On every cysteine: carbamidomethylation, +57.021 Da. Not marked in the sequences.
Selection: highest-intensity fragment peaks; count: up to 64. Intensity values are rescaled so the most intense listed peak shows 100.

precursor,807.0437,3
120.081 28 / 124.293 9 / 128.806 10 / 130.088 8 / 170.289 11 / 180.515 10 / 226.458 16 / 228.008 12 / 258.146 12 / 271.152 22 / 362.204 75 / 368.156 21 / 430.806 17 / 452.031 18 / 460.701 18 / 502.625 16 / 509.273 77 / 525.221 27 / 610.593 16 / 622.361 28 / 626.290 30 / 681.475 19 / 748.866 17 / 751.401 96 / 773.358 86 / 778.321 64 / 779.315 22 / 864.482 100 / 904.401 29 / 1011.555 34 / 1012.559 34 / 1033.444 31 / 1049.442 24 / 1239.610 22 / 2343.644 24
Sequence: NRPEEFM[+15.9949]EMNNFIELFSQK
Probability correct: 55%
Alternative assignments: NRPEEFMEM[+15.9949]NNFIELFSQK (45%)
Same sequence; the site is what is uncertain.
Organism: Homo sapiens
Annotated peaks (best match):
  362.204 y3
  509.273 y4
  622.361 y5
  751.401 y6
  864.482 y7
  1011.555 y8
  271.152 b2
  626.290 b5
  773.358 b6
  460.701 b7^2
  1049.442 b8
  525.221 b8^2
  778.321 b12^2
  130.088 y1-NH3
  258.146 y2-NH3
  120.081 Imm-F
  1012.559 y8+i

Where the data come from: Species of origin: Homo sapiens. Digest: trypsin. These are HCD spectra.